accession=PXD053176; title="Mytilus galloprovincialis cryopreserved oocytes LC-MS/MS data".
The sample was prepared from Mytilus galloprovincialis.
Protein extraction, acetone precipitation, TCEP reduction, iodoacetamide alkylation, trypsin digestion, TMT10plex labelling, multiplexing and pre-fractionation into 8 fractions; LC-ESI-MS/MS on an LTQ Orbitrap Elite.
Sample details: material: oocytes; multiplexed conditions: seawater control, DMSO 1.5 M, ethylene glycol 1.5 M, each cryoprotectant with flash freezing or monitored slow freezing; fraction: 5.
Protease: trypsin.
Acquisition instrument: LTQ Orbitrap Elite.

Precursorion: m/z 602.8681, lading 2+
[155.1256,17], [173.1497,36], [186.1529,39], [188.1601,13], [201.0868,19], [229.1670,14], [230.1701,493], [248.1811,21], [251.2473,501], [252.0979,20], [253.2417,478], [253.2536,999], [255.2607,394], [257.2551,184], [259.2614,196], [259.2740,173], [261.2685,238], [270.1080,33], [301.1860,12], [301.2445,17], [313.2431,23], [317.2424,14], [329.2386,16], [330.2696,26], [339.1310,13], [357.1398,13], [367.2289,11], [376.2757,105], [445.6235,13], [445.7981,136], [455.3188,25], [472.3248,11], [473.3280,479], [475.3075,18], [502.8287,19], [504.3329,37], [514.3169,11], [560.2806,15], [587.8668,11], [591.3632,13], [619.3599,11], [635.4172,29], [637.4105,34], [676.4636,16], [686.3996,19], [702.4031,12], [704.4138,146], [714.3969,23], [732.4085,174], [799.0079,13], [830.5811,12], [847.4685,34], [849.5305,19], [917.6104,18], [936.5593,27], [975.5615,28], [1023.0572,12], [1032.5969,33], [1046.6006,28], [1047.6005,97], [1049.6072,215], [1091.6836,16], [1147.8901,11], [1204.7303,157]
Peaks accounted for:
- 376.2757: y(1)+ +K(+229.16)
- 473.3280: y(2)+ +P
- 830.5811: y(3)+ +K(+229.16)
- 917.6104: y(4)+ +S
- 502.8287: y(5)++ +S
- 1091.6836: y(6)+ +S
- 201.0868: b(2)+ +(+42.01)-AS
- 732.4085: b(5)+ +SSK(+229.16)
- 455.3188: y(2)-H2O+
- 270.1080: b(3)-H2O+
- 357.1398: b(4)-H2O+
- 714.3969: b(5)-H2O+
- 704.4138: a(5)+
- 1204.7303: prec+
- 230.1701: whole tag
Ranked matches:
#1 (+42.01)-ASSSK(+229.16)PK(+229.16) - 0.90
Theoretical neutral mass: 1203.7229 Da
Precursor error: -1.0 ppm
Matched intensity: 28%
Backbone bonds with an ion: 6 of 6
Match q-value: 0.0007
Order not fixed by the main ion series: none